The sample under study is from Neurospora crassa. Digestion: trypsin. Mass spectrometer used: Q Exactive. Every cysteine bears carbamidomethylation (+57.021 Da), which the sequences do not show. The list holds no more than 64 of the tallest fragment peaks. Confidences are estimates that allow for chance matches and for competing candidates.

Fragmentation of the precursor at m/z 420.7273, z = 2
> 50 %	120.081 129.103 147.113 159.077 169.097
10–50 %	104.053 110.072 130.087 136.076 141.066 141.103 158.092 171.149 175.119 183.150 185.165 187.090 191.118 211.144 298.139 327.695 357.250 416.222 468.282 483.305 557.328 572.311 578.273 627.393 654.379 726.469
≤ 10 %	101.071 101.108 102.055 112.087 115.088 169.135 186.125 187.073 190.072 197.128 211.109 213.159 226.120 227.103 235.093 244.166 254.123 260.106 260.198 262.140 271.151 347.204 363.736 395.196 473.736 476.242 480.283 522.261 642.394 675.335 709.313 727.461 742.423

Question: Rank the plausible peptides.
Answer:
1. DAPAEPIK (98%)

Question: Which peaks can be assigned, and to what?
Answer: imm K 101.108 | imm E 102.055 | y1-H2O 129.103 | y1-NH3 130.087 | y1 147.113 | a2 159.077 | b2 187.073 | y2 260.198 | int. PAE 298.139 | y6++ 327.695 | y3 357.250 | int. PAEP 395.196 | y4-H2O 468.282 | y5 557.328 | y6 654.379

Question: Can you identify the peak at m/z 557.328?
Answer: That's y5 at m/z 557.328, in other words the last 5 residues (AEPIK), charge 1+.

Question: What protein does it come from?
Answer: Peptidyl-prolyl cis-trans isomerase B (cpr2, Q7S7Z6), residues 182 to 189.

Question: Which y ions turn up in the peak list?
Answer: y1, y2, y3, y5 and y6.

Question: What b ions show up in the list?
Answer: b2.